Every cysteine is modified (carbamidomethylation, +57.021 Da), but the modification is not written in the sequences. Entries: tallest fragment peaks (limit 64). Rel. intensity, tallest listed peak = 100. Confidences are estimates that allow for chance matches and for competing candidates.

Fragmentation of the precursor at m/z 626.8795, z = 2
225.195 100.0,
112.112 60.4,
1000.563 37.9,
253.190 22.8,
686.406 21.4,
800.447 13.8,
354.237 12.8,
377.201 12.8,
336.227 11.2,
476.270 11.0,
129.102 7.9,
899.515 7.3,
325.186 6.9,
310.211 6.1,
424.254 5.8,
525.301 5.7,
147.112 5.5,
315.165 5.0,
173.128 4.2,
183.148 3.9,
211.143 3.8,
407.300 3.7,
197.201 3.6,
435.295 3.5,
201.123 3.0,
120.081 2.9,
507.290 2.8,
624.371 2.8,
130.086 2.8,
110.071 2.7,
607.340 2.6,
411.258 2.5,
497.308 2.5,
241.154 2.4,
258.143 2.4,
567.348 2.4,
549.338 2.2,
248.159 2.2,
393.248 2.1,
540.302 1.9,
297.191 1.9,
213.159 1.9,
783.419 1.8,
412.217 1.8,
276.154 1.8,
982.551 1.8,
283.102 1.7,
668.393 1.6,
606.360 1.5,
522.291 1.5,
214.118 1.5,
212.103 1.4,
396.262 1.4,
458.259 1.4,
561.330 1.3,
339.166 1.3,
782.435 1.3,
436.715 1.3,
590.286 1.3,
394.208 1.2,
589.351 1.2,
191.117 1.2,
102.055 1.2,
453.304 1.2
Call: (+26)-LITVNPIVTEK (confidence 0.80)
Neutral mass: 1251.744 Da
Annotated peaks: y1+ +K = 147.112, y2+ +E = 276.154, y3+ +T = 377.201, y4+ +V = 476.270, y5+ +I = 589.351, y6+ +P = 686.406, y7+ +N = 800.447, y8+ +V = 899.515, y9+ +T = 1000.563, b2+ +(+26)-LI = 253.190, b3+ +T = 354.237, b4+ +V = 453.304, b5+ +N = 567.348, y1-H2O+ = 129.102, y1-NH3+ = 130.086, y2-H2O+ = 258.143, y4-H2O+ = 458.259, y6-H2O+ = 668.393, y7-H2O+ = 782.435, y7-NH3+ = 783.419, y9-H2O+ = 982.551, b3-H2O+ = 336.227, b4-H2O+ = 435.295, b5-H2O+ = 549.338, a1+ = 112.112, a2+ = 225.195, internal-TV-CO = 173.128, internal-PI-CO = 183.148, internal-TV = 201.123, internal-PI = 211.143, internal-NP = 212.103, internal-IV = 213.159, internal-VN = 214.118, internal-PIV = 310.211, internal-TVN = 315.165, internal-NPI = 325.186, internal-PIVT = 411.258, internal-TVNP = 412.217, internal-VNPI = 424.254, internal-PIVTE = 540.302, Imm-E = 102.055

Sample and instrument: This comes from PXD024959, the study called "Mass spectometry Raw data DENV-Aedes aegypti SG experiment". The study covers Aedes aegypti and Dengue virus. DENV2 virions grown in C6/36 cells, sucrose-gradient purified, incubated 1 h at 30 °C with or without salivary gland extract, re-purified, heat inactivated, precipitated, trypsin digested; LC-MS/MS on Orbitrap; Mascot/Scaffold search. The sample was digested using trypsin.